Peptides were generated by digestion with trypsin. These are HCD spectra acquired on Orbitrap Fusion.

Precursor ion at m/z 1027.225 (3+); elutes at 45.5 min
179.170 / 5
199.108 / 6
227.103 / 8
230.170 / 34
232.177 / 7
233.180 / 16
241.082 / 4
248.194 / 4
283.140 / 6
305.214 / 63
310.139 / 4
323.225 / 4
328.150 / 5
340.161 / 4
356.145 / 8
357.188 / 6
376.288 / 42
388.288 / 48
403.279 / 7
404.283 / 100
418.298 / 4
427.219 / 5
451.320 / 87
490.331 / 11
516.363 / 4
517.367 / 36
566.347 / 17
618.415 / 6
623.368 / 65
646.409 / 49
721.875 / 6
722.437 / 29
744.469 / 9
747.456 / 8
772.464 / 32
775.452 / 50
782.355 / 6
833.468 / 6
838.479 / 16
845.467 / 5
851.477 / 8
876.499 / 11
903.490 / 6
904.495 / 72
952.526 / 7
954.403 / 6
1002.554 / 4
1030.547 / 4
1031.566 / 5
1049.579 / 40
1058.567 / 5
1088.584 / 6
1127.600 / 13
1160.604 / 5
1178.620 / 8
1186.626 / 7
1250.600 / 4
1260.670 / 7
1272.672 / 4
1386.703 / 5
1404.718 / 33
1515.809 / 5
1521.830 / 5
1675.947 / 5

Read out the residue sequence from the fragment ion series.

The 3+ precursor at m/z 1027.225 corresponds to a neutral mass of 3078.653 Da.

The y-ion series, read from the C-terminus, with a start of 19.018 (water plus a proton):
y1 451.320: +432.302 = K(+304.21)
y2 566.347: +115.027 = D
y3 623.368: +57.021 = G
y4 722.437: +99.069 = V
y5 851.477: +129.040 = E
y6 952.526: +101.049 = T
y7 1049.579: +97.053 = P
y8 1178.620: +129.041 = E
y10 1404.718: +226.098 = a gap that could be E + P
Between the last y ion and the whole peptide (MH+): 1674.94 = an unread stretch

b series | from N-terminus | start H+ (1.007):
b1 404.283: +403.276 = V with the terminal +304.21
b2 517.367: +113.084 = L/I
b3 646.409: +129.042 = E
b4 775.452: +129.043 = E
b5 904.495: +129.043 = E
b7 1058.567: +154.072 = a gap that could be G + P
b8 1186.626: +128.059 = Q
b10 1675.947: +489.321 = a gap that could be G + K(+304.21)

These singly charged ions give only part of the sequence: [+304.2071]-VLEEE[154.072]Q[489.321][226.098]EPTEVGDK[+304.2071]. Read L as L or I.

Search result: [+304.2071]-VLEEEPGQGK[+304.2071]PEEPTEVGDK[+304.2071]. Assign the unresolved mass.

PG weighs 154.074, for the gap of 154.072.
GK[+304.2071] weighs 489.324, for the gap of 489.321.
PE weighs 226.095, for the gap of 226.098.
Calculated mass 3078.654 Da; observed 3078.653 Da.

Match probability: 99%
Peaks accounted for: 451.320 = y1, 566.347 = y2, 623.368 = y3, 722.437 = y4, 851.477 = y5, 952.526 = y6, 1049.579 = y7, 1178.620 = y8, 1404.718 = y10, 1088.584 = y15++, 404.283 = b1, 517.367 = b2, 646.409 = b3, 775.452 = b4, 904.495 = b5, 1058.567 = b7, 1186.626 = b8, 1675.947 = b10, 838.479 = b10++, 833.468 = y5-H2O, 1031.566 = y7-H2O, 1160.604 = y8-H2O, 1386.703 = y10-H2O, 1002.554 = y13-H2O++, 376.288 = a1, 618.415 = a3, 747.456 = a4, 876.499 = a5, 199.108 = int PT, 227.103 = int EP, 283.140 = int PGQ, 310.139 = int EPT-H2O, 328.150 = int EPT, 340.161 = int PGQG, 356.145 = int EEP, 427.219 = int PTEV, 490.331 = int GK[+304.2071], 772.464 = int PGQGK[+304.2071], 305.214 = tag ion